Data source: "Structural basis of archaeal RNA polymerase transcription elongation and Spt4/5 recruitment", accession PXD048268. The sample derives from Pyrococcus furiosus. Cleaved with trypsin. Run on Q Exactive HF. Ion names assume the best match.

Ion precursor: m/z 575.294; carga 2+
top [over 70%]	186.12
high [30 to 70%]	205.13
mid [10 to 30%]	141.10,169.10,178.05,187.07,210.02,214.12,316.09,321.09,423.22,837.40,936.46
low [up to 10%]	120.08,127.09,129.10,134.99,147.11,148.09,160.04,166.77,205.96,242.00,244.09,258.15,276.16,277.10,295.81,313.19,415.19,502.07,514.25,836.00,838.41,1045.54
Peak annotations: 120.08 is imm. F, 129.10 is y1-18, 147.11 is y1, 186.12 is a2, 214.12 is b2, 258.15 is y2-18, 276.16 is y2, 313.19 is b3, 415.19 is internal VGEE, 423.22 is y3, 837.40 is y7, 936.46 is y8
Suggested sequence: NVVGEEVFEK [0.99]
Explained intensity: 50%
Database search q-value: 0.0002
Protein: Asparagine--tRNA ligase (asnS, Q8U4D3)
Position in protein: 53-62
Organism: Pyrococcus furiosus
Precursor neutral mass: 1148.573 Da
Residues the ladder does not order: N1-V2, G4-V7